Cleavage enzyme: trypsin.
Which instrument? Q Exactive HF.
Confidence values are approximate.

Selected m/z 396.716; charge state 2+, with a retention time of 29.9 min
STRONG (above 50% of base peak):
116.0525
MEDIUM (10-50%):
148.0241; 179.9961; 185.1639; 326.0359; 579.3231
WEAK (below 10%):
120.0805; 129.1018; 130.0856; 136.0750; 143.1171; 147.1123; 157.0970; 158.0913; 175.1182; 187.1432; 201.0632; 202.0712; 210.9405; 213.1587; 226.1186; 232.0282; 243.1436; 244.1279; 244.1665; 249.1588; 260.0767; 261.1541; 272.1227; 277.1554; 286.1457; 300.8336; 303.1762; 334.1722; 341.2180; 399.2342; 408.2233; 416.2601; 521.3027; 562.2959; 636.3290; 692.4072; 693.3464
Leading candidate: VGDLFNK (90%)
Modified residues: none | Formula: C36H57N9O11 | Cleavages seen: 6 of 6 | Measured neutral mass: 791.417 Da | Order taken from the database: none
Fragment ions:
ion	m/z
y1	147.1123
y2	261.1541
y3	408.2233
y4	521.3027
y5	636.3290
y6	693.3464
b2	157.0970
b3	272.1227
y1-NH3	130.0856
y2-H2O	243.1436
a2	129.1018
a3	244.1279
Imm-F	120.0805